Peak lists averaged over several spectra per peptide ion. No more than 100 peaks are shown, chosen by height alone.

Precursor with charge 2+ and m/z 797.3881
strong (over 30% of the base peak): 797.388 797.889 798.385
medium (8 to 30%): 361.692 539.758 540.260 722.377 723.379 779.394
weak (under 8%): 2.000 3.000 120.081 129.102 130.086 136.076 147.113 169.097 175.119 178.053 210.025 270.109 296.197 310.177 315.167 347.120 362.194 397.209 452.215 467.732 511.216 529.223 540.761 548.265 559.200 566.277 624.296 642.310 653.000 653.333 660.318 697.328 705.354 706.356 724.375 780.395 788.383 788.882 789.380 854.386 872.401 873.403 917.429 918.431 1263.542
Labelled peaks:
- y1+, 175.119
- y5+, 722.377
- y7++, 467.732
- y9++, 539.758
- y12++, 697.328
- b7+, 660.318
- b9+, 872.401
- b12+, 1263.542
- y5-NH3+, 705.354
- y7-NH3+, 917.429
- b3-H2O+, 296.197
- b7-H2O+, 642.310
- b9-H2O+, 854.386
- prec-H2O++, 788.383
- prec++, 797.388
- internal SDGS, 347.120
- internal PYMR, 548.265
- Y immonium, 136.076
- y9++ isotope, 540.260
- y9++ 2nd isotope, 540.761
- y5-NH3+ isotope, 706.356
- y5+ isotope, 723.379
- y5+ 2nd isotope, 724.375
- prec-H2O++ isotope, 788.882
- prec-H2O++ 2nd isotope, 789.380
- prec++ isotope, 797.889
- prec++ 2nd isotope, 798.385
- b9+ isotope, 873.403
- y7-NH3+ isotope, 918.431
Likeliest peptide: LSISDGSPDPYMRR [highly likely]
Monoisotopic mass: 1592.7617 Da | Cleavages seen: 6 of 13

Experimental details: organism=Escherichia coli. Fragmentation technique: HCD.